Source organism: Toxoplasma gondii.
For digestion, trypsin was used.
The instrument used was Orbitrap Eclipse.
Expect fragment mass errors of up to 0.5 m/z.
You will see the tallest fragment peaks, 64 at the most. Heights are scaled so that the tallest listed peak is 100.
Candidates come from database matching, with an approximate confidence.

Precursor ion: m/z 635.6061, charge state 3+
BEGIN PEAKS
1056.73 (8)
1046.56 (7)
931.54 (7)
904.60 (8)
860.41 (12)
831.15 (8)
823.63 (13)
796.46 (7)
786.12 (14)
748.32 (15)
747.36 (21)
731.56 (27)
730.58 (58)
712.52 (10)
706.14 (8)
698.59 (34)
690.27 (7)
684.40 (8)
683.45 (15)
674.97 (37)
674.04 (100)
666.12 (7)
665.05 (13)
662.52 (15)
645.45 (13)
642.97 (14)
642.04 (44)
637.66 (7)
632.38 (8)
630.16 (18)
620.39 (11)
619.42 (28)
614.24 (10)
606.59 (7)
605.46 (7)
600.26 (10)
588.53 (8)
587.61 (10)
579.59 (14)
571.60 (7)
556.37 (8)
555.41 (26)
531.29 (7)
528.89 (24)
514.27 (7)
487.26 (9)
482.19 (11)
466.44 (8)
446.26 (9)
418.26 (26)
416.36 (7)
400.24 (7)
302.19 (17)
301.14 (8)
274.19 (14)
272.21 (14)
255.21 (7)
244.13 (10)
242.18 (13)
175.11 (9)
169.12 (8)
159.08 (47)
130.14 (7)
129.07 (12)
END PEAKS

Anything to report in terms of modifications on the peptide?
Affirmative: oxidation on M14 and carbamidomethylation on C15.

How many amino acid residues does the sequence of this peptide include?
Residue count: 16.

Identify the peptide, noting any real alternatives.
GSDWLGDQDAIQHM(ox)C(cam)R
Probability: 99%

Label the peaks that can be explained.
immonium W 159.08, y1+ 175.11, a4+ 418.26, b4+ 446.26, y7++ 466.44, y3+ 482.19, a5+ 531.29, y4+ 619.42, y4+ 13C 620.39, y10++ 645.45, y11-H2O++ 665.05, y11++ 674.04, b13++ 712.52, y12++ 730.58, y5+ 747.36, b14++ 786.12, y13++ 823.63, y6+ 860.41, y7+ 931.54, y8+ 1046.56

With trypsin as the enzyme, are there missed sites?
It has none.

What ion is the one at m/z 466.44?
Assignment for m/z 466.44: y7++, i.e. the last 7 residues (AIQHMCR), charge 2+.

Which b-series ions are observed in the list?
b4, b13 and b14.